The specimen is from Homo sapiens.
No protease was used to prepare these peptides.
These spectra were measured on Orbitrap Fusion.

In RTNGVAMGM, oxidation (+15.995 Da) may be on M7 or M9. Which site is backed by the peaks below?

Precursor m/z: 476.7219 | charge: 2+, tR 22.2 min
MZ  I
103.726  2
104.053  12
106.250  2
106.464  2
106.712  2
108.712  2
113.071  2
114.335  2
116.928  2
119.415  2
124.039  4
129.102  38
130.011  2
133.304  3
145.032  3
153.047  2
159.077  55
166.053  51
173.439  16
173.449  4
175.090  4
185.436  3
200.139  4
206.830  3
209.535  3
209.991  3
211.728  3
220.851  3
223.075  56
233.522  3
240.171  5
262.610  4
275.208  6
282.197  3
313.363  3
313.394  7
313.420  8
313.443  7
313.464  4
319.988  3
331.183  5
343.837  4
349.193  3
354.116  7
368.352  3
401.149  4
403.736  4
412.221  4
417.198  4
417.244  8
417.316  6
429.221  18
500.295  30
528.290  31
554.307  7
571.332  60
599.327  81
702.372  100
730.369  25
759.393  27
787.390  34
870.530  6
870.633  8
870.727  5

M9, not M7, is consistent with y1 at 166.053, y2 at 223.075 and b8 at 787.390. The site is M9, that is, RTNGVAMGM[Oxidation].

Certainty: very strong
Fragment ions: 104.053 immonium M, 159.077 y2-CH4SO, 166.053 y1, 223.075 y2, 354.116 y3, 429.221 b4, 500.295 a5, 528.290 b5, 571.332 a6, 599.327 b6, 702.372 a7, 730.369 b7, 759.393 a8, 787.390 b8